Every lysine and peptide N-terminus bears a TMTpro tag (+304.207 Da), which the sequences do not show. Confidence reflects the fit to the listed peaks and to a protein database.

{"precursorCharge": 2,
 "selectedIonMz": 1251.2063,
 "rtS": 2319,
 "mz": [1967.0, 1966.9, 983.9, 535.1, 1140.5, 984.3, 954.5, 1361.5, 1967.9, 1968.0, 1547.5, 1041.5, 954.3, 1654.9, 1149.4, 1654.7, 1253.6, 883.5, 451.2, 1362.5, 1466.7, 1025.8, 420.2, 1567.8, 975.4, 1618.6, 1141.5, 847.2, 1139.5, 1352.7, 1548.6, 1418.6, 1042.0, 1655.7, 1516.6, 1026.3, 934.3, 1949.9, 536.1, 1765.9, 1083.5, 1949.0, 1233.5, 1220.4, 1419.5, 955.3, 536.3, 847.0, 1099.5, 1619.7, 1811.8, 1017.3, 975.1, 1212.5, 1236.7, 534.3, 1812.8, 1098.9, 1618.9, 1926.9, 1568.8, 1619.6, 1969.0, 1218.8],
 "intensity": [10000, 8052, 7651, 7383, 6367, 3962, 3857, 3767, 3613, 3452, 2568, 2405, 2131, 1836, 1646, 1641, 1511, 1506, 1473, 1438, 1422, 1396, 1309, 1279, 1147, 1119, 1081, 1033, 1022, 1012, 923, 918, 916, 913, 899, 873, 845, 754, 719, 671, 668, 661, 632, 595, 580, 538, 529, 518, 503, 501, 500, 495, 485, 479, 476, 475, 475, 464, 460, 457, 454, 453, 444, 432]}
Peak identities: 451.2 (y1 +K) | 883.5 (y2 +K) | 954.5 (y3 +A) | 1083.5 (y4 +E) | 1140.5 (y5 +G) | 1253.6 (y6 +L) | 1352.7 (y7 +V) | 1466.7 (y8 +N) | 1567.8 (y9 +T) | 1654.9 (y10 +S) | 1967.0 (y13 +PSQ) | 983.9 (y13++) | 1041.5 (y14++ +D) | 420.2 (b1 +D) | 535.1 (b2 +D) | 847.2 (b5 +PSQ) | 934.3 (b6 +S) | 1149.4 (b8 +TN) | 1361.5 (b10 +VL) | 1418.6 (b11 +G) | 1547.5 (b12 +E) | 1618.6 (b13 +A) | 1025.8 (b14++ +K) | 1236.7 (y6-NH3) | 1765.9 (y11-NH3) | 1949.0 (y13-H2O) | 975.1 (y13-H2O++) | 1017.3 (b7-H2O) | 1220.4 (a9) | 536.1 (b2 isotope) | 1141.5 (y5 isotope) | 1362.5 (b10 isotope) | 1419.5 (b11 isotope) | 1548.6 (b12 isotope) | 1568.8 (y9 isotope) | 1655.7 (y10 isotope) | 1967.9 (y13 isotope)
Proposed peptide: DDPSQSTNVLGEAKK
Confidence: firm
PTMs: only the fixed ones
Calculated mass: 2500.3955 Da
Intensity explained: 70%
Cleavages seen: 12 of 14
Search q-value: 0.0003
Source protein: Immunoglobulin G-binding protein A (spa, P38507)
Protein's organism: Staphylococcus aureus
Observed mass: 2500.398 Da
Order not fixed by the main ion series: P3-Q5

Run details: This one is from Homo sapiens. Conditions of this sample: material: pluripotent stem cell chromatin; extract: anti-PCGF3+5 chromatin immunoprecipitation (RIME). enzyme=trypsin. Instrument: Orbitrap Fusion Lumos (fragmentation by CID). MS2 resolution: low (0.5 m/z tolerance).